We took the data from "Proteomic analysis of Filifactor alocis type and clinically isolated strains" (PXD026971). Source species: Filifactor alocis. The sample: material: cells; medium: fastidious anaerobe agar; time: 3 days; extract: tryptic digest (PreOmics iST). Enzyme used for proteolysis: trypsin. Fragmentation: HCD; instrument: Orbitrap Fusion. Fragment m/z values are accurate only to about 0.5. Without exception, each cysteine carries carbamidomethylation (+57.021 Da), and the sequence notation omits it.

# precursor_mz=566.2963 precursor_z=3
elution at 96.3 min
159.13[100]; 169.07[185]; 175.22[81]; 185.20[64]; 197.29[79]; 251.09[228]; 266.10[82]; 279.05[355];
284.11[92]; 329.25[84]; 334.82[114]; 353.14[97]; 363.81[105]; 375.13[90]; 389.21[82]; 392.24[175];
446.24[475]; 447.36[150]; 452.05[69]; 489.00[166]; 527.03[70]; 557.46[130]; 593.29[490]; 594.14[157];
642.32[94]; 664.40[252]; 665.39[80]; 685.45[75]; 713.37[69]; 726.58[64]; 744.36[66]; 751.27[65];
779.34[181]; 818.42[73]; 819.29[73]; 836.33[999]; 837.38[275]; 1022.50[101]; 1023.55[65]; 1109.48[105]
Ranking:
1. MFIPVSSVGDAFGLTR - 0.99
Modifications: none
Elemental formula: C77H121N19O22S
Theoretical neutral mass: 1695.8654 Da
Precursor error: +1.0 ppm
Matched intensity: 72%
Cleavages seen: 11 of 15
Protein match: Copper amine oxidase domain protein (HMPREF0389_01225, D6GSY8)
Position in protein: 674-689
Measured neutral mass: 1695.867 Da
Peaks accounted for:
- y1, 175.22
- a2, 251.09
- b2, 279.05
- b3-NH3, 375.13
- y3, 389.21
- b3, 392.24
- y4, 446.24
- y4 isotope, 447.36
- y5, 593.29
- y5 isotope, 594.14
- y6, 664.40
- y6 isotope, 665.39
- b7-H2O, 744.36
- y7, 779.34
- y8-H2O, 818.42
- y8-NH3, 819.29
- y8, 836.33
- y8 isotope, 837.38
- y10, 1022.50
- y10 isotope, 1023.55
- y11, 1109.48